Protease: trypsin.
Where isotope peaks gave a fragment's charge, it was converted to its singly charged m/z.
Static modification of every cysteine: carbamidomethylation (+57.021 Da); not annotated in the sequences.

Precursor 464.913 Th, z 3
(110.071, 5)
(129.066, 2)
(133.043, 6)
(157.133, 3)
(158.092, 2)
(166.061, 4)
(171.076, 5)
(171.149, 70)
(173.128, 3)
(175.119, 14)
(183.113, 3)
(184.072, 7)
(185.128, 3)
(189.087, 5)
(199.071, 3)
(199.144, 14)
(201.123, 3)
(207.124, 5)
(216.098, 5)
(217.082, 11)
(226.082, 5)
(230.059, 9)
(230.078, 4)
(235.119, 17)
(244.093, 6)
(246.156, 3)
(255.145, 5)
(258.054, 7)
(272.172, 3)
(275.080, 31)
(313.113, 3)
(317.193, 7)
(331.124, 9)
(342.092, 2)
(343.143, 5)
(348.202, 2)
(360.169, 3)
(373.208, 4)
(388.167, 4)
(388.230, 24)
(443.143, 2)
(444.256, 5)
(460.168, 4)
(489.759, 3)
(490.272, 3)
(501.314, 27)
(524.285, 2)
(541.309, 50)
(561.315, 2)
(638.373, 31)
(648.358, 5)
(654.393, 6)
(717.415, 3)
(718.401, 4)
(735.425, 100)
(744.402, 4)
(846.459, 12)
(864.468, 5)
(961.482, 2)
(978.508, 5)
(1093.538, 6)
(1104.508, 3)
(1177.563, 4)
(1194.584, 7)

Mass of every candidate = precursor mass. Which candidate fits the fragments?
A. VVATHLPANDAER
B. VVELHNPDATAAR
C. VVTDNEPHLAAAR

Option C, VVTDNEPHLAAAR. Matched b and y ion counts: 3 for A, 5 for B and 13 for C.

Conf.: almost certain, 99%
Annotation:
| m/z | ion |
|---|---|
| 735.425 | y7 |
| 171.149 | a2 |
| 638.373 | y6 |
| 501.314 | y5 |
| 388.230 | y4 |
| 235.119 | int PH |
| 199.144 | b2 |
| 175.119 | y1 |
| 846.459 | y8-18 |
| 217.082 | int TD |
| 331.124 | int TDN |
| 317.193 | y3 |
| 1194.584 | y11 |
| 1093.538 | y10 |
| 244.093 | int NE |
| 207.124 | int PH-28 |
| 978.508 | y9 |
| 110.071 | Imm-H |
| 864.468 | y8 |
| 226.082 | int NE-18 |
| 189.087 | int TD-28 |
| 216.098 | int NE-28 |
| 460.168 | int TDNE |
| 230.078 | int DN |
| 1177.563 | y11-17 |
| 718.401 | y7-17 |
| 201.123 | int VT |
| 246.156 | y2 |
| 173.128 | int VT-28 |
| 199.071 | int TD-18 |
| 313.113 | int TDN-18 |
| 183.113 | int VT-18 |
| 185.128 | int LA |
| 157.133 | int LA-28 |
| 489.759 | y9^2+ |
| 961.482 | y9-17 |
| 158.092 | y1-17 |
| 561.315 | int PHLAAA |
| 348.202 | int PHL |